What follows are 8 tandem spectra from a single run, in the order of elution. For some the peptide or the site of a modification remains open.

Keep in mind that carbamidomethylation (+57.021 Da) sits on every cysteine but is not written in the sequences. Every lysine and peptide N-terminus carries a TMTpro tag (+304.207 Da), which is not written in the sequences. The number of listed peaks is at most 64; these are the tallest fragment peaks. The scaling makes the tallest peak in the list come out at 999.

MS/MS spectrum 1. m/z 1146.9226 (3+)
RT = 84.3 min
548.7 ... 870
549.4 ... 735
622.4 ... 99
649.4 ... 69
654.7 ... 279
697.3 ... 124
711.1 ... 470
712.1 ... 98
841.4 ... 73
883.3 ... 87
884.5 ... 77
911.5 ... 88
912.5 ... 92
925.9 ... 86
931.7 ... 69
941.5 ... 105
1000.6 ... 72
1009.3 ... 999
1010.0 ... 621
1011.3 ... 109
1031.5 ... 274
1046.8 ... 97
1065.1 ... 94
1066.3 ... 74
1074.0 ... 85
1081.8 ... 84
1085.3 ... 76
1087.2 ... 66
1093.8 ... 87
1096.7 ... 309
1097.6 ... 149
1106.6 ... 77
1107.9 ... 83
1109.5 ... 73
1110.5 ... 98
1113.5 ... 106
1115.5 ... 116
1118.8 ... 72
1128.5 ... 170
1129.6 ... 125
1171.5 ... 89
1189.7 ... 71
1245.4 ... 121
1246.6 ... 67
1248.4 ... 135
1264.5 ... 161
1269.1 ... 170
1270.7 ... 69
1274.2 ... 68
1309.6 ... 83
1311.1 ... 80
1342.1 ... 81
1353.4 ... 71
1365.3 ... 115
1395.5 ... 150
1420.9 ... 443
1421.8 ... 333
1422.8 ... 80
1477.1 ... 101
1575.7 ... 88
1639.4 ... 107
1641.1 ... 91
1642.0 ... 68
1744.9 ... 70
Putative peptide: FKPDPNIPPTFSAFNEDYVGSGWSR isolated at M+2 (confidence 0.45); FKPDPNIPPTFSAFN(+0.98)EDYVGSGWSR isolated at M+1 (confidence 0.35); other (confidence 0.20)
Peak assignments for the first candidate: 649.4 is y6 | 911.5 is y8 | 1009.3 is y18 2+ | 1171.5 is y21 2+ | 1096.7 is b4 | 548.7 is b4 2+ | 654.7 is b6 2+ | 1420.9 is b7 | 711.1 is b7 2+ | 1011.3 is b13 2+ | 1113.5 is y20-H2O 2+ | 1097.6 is b4 iso1 | 1421.8 is b7 iso1

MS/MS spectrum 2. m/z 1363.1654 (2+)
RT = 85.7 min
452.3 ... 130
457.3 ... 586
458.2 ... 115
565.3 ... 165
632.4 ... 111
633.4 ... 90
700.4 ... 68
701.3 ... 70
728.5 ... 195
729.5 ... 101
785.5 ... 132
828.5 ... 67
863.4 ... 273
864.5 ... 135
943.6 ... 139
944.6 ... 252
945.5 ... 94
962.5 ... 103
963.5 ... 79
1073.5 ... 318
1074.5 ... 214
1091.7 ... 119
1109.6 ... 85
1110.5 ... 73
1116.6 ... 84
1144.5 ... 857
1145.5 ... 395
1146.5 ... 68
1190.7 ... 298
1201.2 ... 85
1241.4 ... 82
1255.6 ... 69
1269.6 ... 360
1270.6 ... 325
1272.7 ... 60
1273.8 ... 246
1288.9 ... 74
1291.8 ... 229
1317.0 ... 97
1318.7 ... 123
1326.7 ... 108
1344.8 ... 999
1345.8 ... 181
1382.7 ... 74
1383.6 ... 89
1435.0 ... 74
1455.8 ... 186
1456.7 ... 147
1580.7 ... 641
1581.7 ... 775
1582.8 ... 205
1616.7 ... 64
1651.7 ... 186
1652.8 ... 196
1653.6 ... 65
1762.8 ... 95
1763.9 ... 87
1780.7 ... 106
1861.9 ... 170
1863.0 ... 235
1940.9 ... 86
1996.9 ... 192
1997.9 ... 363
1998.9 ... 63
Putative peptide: FLYGCQ(+0.98)APTICFVYQDPQGR (confidence 0.50); FLYGCQAPTICFVYQDPQGR isolated at M+1 (confidence 0.35); other (confidence 0.15)
Peak assignments for the first candidate: 457.3 is y4 | 863.4 is y7 | 962.5 is y8 | 1109.6 is y9 | 1269.6 is y10 | 1382.7 is y11 | 1580.7 is y13 | 1651.7 is y14 | 1780.7 is y15 | 1940.9 is y16 | 1997.9 is y17 | 452.3 is b1 | 565.3 is b2 | 728.5 is b3 | 785.5 is b4 | 1074.5 is b6 | 1616.7 is b11 | 1863.0 is b13 | 944.6 is y8-H2O | 1762.8 is y15-H2O | 1326.7 is b9-NH3 | 458.2 is y4 iso1 | 729.5 is b3 iso1 | 864.5 is y7 iso1 | 963.5 is y8 iso1 | 1110.5 is y9 iso1 | 1270.6 is y10 iso1 | 1581.7 is y13 iso1 | 1652.8 is y14 iso1 | 1998.9 is y17 iso1

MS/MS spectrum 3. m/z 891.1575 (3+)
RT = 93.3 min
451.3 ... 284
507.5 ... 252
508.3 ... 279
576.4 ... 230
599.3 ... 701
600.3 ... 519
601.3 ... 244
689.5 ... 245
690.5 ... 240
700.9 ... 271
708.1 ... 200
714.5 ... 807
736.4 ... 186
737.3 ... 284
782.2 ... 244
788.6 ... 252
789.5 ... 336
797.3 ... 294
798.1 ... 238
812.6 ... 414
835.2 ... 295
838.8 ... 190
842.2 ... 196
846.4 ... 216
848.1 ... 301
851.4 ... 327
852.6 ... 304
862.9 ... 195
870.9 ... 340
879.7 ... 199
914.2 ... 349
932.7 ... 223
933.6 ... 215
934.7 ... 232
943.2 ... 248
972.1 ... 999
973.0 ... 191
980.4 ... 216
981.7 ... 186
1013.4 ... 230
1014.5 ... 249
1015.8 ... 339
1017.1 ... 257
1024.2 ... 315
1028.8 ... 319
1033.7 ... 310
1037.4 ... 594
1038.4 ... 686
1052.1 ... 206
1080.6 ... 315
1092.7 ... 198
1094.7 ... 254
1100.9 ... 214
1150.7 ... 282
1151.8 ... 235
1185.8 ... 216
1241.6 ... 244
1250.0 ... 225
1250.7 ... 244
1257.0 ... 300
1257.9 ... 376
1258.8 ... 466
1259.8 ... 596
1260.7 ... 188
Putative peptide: GLTIVGSVLEGTFLENHPQAQR isolated at M+1 (confidence 0.60); GLTIVGSVLEGTFLEN(+0.98)HPQAQR (confidence 0.05); other (confidence 0.35)
Peak assignments for the first candidate: 599.3 is y5 | 736.4 is y6 | 1092.7 is y9 | 576.4 is b3 | 689.5 is b4 | 788.6 is b5 | 932.7 is b7 | 846.4 is b14 2+

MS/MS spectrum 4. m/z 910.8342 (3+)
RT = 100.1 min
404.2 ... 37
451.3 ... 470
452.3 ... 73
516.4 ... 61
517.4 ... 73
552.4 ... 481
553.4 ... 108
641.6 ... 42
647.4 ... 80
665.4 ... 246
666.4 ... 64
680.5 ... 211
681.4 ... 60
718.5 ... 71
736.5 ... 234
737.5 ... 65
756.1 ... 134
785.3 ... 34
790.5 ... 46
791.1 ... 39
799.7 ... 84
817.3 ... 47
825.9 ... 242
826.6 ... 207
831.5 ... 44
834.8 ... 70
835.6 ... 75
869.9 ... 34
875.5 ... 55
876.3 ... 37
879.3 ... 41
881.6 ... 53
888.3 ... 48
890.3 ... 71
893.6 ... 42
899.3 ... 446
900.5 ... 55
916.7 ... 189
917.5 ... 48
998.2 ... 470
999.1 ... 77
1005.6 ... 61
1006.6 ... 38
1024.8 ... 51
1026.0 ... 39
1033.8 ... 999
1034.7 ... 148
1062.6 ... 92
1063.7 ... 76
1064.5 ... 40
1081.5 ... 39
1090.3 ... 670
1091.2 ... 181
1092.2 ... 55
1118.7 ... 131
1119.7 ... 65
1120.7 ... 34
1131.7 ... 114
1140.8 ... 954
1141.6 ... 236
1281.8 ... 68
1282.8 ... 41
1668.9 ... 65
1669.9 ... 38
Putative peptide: VLYPLDLYNDSAYYALTK (confidence 0.99)
Peak assignments: 451.3 is y1 | 552.4 is y2 | 665.4 is y3 | 736.5 is y4 | 1062.6 is y6 | 1026.0 is y15 2+ | 404.2 is b1 | 517.4 is b2 | 680.5 is b3 | 1005.6 is b6 | 1118.7 is b7 | 1281.8 is b8 | 756.1 is b10 2+ | 799.7 is b11 2+ | 1668.9 is b12 | 916.7 is b13 2+ | 998.2 is b14 2+ | 1033.8 is b15 2+ | 1090.3 is b16 2+ | 1140.8 is b17 2+ | 647.4 is y3-H2O | 718.5 is y4-H2O | 881.6 is y5-H2O | 790.5 is b11-H2O 2+ | 825.9 is b12-H2O 2+ | 1131.7 is b17-H2O 2+ | 452.3 is y1 iso1 | 553.4 is y2 iso1 | 666.4 is y3 iso1 | 681.4 is b3 iso1 | 737.5 is y4 iso1 | 1006.6 is b6 iso1 | 1063.7 is y6 iso1 | 1119.7 is b7 iso1 | 1282.8 is b8 iso1 | 1669.9 is b12 iso1

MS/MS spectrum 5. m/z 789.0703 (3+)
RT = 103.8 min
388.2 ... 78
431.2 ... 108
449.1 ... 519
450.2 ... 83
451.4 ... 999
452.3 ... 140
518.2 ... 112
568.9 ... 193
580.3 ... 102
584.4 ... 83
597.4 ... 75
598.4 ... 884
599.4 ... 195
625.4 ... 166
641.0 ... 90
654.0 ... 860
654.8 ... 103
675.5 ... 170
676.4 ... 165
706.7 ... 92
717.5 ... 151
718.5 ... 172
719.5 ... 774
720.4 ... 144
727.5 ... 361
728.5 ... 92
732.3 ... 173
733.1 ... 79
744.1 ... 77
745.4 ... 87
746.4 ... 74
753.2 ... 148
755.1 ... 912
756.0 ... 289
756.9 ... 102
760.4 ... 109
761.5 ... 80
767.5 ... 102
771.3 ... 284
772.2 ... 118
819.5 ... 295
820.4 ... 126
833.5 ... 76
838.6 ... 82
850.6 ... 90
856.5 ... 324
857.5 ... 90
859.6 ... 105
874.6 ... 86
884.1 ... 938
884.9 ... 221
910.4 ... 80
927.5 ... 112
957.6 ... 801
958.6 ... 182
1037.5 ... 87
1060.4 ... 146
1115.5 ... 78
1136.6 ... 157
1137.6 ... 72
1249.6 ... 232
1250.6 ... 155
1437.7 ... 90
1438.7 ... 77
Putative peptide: YGMSMYVLGMAEEFK isolated at M+1 (confidence 0.99)
Peak assignments: 451.4 is y1 | 598.4 is y2 | 727.5 is y3 | 856.5 is y4 | 927.5 is y5 | 1115.5 is y7 | 1037.5 is b6 | 1136.6 is b7 | 568.9 is b7 2+ | 1249.6 is b8 | 625.4 is b8 2+ | 654.0 is b9 2+ | 1437.7 is b10 | 719.5 is b10 2+ | 755.1 is b11 2+ | 819.5 is b12 2+ | 884.1 is b13 2+ | 957.6 is b14 2+ | 452.3 is y1 iso1 | 599.4 is y2 iso1 | 728.5 is y3 iso1 | 857.5 is y4 iso1 | 1137.6 is b7 iso1 | 1250.6 is b8 iso1 | 1438.7 is b10 iso1

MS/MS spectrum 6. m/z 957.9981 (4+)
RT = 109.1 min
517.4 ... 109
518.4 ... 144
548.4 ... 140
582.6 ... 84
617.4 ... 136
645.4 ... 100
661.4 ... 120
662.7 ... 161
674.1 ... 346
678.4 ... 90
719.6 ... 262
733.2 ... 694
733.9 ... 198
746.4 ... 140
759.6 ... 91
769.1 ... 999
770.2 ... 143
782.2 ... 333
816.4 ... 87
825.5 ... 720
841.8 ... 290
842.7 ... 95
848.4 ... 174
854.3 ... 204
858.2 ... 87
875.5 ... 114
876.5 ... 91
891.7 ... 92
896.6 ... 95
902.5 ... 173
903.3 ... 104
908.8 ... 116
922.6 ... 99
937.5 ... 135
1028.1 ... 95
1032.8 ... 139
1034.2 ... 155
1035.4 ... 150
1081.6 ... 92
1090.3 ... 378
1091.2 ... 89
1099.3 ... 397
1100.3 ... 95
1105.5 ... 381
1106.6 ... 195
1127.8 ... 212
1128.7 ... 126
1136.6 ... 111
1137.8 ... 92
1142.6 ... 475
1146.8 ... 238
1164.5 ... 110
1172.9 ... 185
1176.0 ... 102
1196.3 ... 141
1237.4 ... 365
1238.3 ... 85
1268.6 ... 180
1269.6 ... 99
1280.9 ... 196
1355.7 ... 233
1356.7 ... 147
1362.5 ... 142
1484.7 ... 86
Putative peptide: LVNQYLECLVLDKFESYN(+0.98)DETQLTQR isolated at M+1 (confidence 0.90)
Peak assignments: 645.4 is y5 | 746.4 is y6 | 875.5 is y7 | 1105.5 is y9 | 1268.6 is y10 | 1355.7 is y11 | 678.4 is y11 2+ | 1484.7 is y12 | 816.4 is y13 2+ | 1032.8 is y14 2+ | 1090.3 is y15 2+ | 1196.3 is y17 2+ | 759.6 is b4 | 922.6 is b5 | 769.1 is b10 2+ | 1099.3 is b13 2+ | 1172.9 is b14 2+ | 1237.4 is b15 2+ | 1280.9 is b16 2+ | 1362.5 is b17 2+ | 517.4 is y4 or b2 | 1146.8 is y16 2+ or b7-H2O | 1164.5 is b7 or b14-NH3 2+ | 1106.6 is y9 iso1 | 1269.6 is y10 iso1 | 1356.7 is y11 iso1

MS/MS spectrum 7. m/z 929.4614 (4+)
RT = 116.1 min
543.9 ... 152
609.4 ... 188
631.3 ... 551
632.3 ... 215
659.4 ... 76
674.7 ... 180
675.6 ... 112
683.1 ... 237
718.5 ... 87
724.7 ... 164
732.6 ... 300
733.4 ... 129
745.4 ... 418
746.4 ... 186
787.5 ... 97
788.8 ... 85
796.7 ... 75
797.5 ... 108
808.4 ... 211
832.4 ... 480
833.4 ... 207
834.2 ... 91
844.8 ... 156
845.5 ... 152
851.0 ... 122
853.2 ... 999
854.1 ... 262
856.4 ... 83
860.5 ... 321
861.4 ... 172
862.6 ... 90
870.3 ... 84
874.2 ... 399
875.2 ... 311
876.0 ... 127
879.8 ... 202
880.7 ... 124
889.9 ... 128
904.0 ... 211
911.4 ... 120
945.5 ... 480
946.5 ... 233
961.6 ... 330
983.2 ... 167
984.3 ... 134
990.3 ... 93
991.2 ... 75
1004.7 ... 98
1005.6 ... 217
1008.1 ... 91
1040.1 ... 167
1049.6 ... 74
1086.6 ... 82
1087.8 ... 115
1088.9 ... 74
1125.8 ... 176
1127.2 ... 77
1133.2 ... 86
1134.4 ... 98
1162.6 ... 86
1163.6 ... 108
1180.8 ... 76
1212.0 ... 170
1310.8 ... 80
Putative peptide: QLLSNPEMM(+15.99)VQIMENPFVQSMLSNPDLMR isolated at M+2 (confidence 0.45); QLLSNPEMMVQIM(+15.99)ENPFVQSMLSNPDLMR isolated at M+2 (confidence 0.25); QLLSNPEM(+15.99)MVQIMENPFVQSMLSNPDLMR isolated at M+2 (confidence 0.15); QLLSNPEMM(+15.99)VQIMEN(+0.98)PFVQSMLSNPDLMR isolated at M+1 (confidence 0.05); other (confidence 0.10)
Peak assignments for the first candidate: 631.3 is y5 | 745.4 is y6 | 832.4 is y7 | 945.5 is y8 | 1163.6 is y10 | 1125.8 is y19 2+ | 659.4 is b3 | 860.5 is b5 | 1086.6 is b7 | 732.6 is b10 2+ | 853.2 is b12 2+ | 983.2 is b14 2+ | 1040.1 is b15 2+ | 1162.6 is b17 2+ | 632.3 is y5 iso1 | 833.4 is y7 iso1 | 861.4 is b5 iso1 | 946.5 is y8 iso1

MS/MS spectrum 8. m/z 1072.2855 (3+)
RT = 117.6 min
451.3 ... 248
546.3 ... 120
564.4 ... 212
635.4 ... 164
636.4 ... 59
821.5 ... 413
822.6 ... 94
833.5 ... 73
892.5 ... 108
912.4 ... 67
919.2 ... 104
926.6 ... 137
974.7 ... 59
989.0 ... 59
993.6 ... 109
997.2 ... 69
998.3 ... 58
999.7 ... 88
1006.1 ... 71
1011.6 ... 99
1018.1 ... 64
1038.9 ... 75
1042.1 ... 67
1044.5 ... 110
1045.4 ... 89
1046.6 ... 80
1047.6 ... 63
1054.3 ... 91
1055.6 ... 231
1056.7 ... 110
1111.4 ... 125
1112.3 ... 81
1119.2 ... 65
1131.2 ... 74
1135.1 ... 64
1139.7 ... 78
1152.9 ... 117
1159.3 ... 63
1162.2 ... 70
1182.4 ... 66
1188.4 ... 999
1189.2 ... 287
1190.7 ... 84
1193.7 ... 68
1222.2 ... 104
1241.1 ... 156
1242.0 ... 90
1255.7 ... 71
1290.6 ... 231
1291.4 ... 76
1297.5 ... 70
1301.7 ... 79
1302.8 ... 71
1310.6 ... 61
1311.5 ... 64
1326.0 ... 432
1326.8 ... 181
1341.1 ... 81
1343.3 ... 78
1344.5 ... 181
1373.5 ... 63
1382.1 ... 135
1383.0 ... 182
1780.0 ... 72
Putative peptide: LQPGLLEPSELQGLGALEATAWALK isolated at M+1 (confidence 0.98)
Peak assignments: 451.3 is y1 | 564.4 is y2 | 635.4 is y3 | 821.5 is y4 | 892.5 is y5 | 993.6 is y6 | 1193.7 is y8 | 546.3 is b2 | 926.6 is b6 | 1055.6 is b7 | 1780.0 is b14 | 919.2 is b15 2+ | 1111.4 is b19 2+ | 1290.6 is b22 2+ | 1326.0 is b23 2+ | 1382.1 is b24 2+ | 1188.4 is b21-H2O 2+ | 1373.5 is b24-H2O 2+ | 1152.9 is b20-H2O 2+ or b8 | 636.4 is y3 iso1 | 822.6 is y4 iso1 | 1056.7 is b7 iso1

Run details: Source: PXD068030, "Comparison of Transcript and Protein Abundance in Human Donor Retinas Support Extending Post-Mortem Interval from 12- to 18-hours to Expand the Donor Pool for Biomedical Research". Source species: Homo sapiens. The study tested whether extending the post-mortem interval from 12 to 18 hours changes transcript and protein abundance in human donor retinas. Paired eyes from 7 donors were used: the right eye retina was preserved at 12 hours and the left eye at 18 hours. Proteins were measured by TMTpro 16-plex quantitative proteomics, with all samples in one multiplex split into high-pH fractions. The sample: material: retina (macular punch inferior to fovea); mixed in multiplex: post-mortem interval 12 h and 18 h, 7 donors; fraction: high pH fraction 32% acetonitrile. Proteolysis was carried out with trypsin. Which instrument and fragmentation? Orbitrap Eclipse and CID. Fragment tolerance: 0.5 m/z.